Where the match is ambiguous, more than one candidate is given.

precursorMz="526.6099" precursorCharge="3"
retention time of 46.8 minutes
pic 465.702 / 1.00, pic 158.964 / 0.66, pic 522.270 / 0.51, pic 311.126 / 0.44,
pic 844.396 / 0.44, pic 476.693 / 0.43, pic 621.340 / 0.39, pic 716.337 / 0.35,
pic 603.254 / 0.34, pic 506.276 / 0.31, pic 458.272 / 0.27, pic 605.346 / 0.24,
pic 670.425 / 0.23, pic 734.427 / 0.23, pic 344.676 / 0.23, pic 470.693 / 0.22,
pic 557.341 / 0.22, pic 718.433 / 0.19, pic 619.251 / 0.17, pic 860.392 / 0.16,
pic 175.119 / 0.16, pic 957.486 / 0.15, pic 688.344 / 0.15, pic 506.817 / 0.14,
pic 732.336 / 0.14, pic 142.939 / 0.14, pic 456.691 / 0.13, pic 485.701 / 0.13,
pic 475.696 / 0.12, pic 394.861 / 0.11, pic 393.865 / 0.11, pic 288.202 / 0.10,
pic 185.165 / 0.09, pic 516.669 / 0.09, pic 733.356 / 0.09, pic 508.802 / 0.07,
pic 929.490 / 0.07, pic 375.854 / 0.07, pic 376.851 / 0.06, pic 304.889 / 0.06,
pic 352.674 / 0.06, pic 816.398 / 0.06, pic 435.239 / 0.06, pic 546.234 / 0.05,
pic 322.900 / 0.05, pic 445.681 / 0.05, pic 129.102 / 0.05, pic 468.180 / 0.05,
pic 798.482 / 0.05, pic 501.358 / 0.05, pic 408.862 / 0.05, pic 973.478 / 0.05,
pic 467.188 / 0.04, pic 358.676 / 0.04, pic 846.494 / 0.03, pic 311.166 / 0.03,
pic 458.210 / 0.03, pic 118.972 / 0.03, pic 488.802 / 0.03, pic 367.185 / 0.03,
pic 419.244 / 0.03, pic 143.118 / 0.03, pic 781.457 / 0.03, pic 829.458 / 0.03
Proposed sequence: MREEGLQLVSM(+15.99)IR
Probability: 98%
Calculated mass: 1576.8065 Da
Share of listed intensity explained: 37%
Protein match: E3 ubiquitin-protein ligase RNF31 (RNF31, Q96EP0)
Location: 484-496
Species: Homo sapiens
Neutral mass: 1576.808 Da
Order taken from the database: M1-E4
Labelled peaks:
y1: 175.119
y2: 288.202
b6^2+: 358.676
y3: 435.239
y4-64: 458.272
y4: 522.270
b4: 546.234
y5-64: 557.341
b5: 603.254
y5: 621.340
y6-64: 670.425
a6: 688.344
b6: 716.337
y6: 734.427
y7-64: 798.482
b7: 844.396
a8: 929.490
b8: 957.486

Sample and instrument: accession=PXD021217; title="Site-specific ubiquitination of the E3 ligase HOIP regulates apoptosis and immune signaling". The origin of the sample is Homo sapiens. The sample: strain: HEK293T; material: cells; extract: GST-linear TUBE pulldown, in-gel tryptic digest. Enzyme used for proteolysis: trypsin. The measurements used Q Exactive as the mass spectrometer and HCD for fragmentation.